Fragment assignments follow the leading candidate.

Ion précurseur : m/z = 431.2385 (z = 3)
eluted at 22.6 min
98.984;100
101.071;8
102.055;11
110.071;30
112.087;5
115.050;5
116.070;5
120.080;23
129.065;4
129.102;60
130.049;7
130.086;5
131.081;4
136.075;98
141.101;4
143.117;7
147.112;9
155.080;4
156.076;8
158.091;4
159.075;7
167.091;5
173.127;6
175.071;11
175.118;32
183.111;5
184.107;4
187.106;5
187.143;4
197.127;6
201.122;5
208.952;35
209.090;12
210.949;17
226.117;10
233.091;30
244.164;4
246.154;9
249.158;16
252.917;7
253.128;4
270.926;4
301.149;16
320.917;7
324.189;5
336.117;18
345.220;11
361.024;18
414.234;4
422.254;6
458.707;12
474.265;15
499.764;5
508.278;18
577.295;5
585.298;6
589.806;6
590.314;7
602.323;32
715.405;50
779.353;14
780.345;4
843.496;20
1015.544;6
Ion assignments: {"Y immonium": 136.075, "y(6)+": 715.405, "y(1)+": 175.118, "y(5)+": 602.323, "y(7)+": 843.496, "y(8)++": 508.278, "a(2)+": 249.158, "y(4)+": 474.265, "E immonium": 102.055, "y(3)+": 345.220, "y(2)+": 246.154, "Q immonium": 101.071, "y(9)++ 13C": 590.314, "y(7)++": 422.254, "y(5)-NH3+": 585.298, "y(9)++": 589.806, "y(8)+": 1015.544, "y(8)-NH3++": 499.764, "R-NH3 immonium": 112.087, "b(4)+": 577.295, "int(D(cam)KL)": 414.234, "y(1)-NH3+": 158.091}
Best candidate: IYD(cam)KLQEVAR
ID confidence: 90%
Molecular formula: C57H94N16O18; Monoisotopic mass: 1290.6932 Da; Precursor mass error: +0.4 ppm; Intensity explained: 40%; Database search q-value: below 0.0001; Species: Phaeodactylum tricornutum; Measured neutral mass: 1290.694 Da; Order taken from the database: none

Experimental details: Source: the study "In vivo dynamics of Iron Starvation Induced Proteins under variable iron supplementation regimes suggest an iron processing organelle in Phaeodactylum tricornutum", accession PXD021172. Sample from Phaeodactylum tricornutum. Recorded for this sample: material: cells. The digestion used trypsin. The mass spectrometer was Q Exactive Plus.